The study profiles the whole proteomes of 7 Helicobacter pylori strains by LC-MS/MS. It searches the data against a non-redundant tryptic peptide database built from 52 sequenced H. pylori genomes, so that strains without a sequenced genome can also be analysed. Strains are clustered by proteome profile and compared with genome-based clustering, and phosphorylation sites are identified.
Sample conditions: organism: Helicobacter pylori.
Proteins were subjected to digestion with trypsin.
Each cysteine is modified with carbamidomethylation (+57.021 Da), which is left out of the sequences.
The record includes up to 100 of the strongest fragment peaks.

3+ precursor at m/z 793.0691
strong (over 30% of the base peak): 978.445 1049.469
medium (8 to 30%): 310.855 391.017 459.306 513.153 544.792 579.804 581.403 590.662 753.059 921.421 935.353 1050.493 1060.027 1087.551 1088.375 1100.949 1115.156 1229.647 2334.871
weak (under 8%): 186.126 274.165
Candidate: FGVSATPTVVAGAAVAGGATAESEEK
Estimated confidence: low, 60%
Other contenders: anything else (low, 40%)
Observed mass: 2376.185 Da
Annotation: 978.445 y10 | 1049.469 y11 | 921.421 y9 | 1229.647 b14